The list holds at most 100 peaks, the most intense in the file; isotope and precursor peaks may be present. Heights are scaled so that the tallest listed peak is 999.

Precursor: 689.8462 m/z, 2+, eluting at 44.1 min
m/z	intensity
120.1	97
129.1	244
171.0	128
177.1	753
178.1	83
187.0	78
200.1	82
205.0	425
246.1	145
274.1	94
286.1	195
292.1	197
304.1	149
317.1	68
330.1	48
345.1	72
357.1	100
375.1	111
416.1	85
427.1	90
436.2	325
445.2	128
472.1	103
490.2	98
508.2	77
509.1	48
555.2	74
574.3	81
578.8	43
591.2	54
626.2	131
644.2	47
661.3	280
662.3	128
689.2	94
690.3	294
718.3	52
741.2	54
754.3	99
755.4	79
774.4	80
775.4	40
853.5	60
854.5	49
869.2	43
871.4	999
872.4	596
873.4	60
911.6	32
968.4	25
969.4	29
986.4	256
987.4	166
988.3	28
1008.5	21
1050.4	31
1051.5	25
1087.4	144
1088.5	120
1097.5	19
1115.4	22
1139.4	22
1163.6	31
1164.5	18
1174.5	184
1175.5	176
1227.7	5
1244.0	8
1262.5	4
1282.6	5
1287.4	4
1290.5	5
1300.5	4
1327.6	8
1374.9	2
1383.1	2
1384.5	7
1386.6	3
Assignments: 120.1 imm. F, 177.1 a2, 187.0 b2-H2O, 205.0 b2, 246.1 y2, 274.1 b3-H2O, 292.1 b3, 317.1 y3, 375.1 b4-H2O, 427.1 y4-H2O, 436.2 y8++, 445.2 y4, 490.2 b5-H2O, 508.2 b5, 574.3 y5, 578.8 y11-H2O++, 644.2 y6-NH3, 661.3 y6, 662.3 y6 isotope, 718.3 b7, 774.4 y7, 775.4 y7 isotope, 853.5 y8-H2O, 871.4 y8, 872.4 y8 isotope, 968.4 y9-H2O, 969.4 y9-NH3, 986.4 y9, 987.4 y9 isotope, 1087.4 y10, 1088.5 y10 isotope, 1115.4 b11-H2O, 1174.5 y11
Top hit: GFSTDPISEQAKV
Confidence: 99%
Modifications: none
Theoretical neutral mass: 1377.6776 Da
Mass error: +0.2 ppm
Explained intensity: 68%
Bond coverage: 10 of 12
Order not fixed by the main ion series: G1-F2, K12-V13

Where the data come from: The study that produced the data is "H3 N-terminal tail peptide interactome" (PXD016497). The origin of the sample is Xenopus laevis. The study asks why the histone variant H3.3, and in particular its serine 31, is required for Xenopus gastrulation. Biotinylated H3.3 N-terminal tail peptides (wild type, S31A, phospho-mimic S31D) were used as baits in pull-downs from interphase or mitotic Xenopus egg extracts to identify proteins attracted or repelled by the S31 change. Conditions of this sample: material: egg extract; extract: biotinylated H3.3 N-terminal tail peptide pull-down, streptavidin beads. The peptides come from proteins digested with trypsin. Fragment spectra were generated by HCD and measured on Orbitrap Fusion. Fragment masses are of low resolution, good to about 0.5 m/z.